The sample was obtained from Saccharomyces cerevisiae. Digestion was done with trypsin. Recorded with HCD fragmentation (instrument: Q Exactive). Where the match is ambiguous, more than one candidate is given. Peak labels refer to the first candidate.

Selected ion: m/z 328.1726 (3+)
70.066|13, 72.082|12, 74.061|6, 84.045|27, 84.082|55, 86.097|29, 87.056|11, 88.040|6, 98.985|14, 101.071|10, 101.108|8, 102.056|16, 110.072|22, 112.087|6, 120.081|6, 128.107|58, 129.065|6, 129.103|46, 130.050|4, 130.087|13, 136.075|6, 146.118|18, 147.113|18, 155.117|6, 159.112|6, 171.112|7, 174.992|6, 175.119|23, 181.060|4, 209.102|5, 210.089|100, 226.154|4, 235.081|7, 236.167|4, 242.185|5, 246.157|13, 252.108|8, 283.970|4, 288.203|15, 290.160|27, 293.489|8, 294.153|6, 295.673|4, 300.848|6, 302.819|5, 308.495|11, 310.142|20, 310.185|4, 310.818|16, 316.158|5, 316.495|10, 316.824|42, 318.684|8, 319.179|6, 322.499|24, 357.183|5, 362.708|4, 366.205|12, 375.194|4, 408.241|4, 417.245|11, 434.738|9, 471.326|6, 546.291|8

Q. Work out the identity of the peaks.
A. E-H2O immonium (84.045), K-NH3 immonium (84.082), L/I immonium (86.097), a1 (87.056), K immonium (101.108), E immonium (102.056), H immonium (110.072), R-NH3 immonium (112.087), y1 (175.119), b2-NH3 (235.081), b2 (252.108), y2 (288.203), y7^3+ (290.160), precursor-NH3^3+ (322.499), y6^2+ (366.205), y3 (417.245), y7^2+ (434.738), y4 (546.291)

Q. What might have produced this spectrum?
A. NHGKEEIR
Conf.: 0.98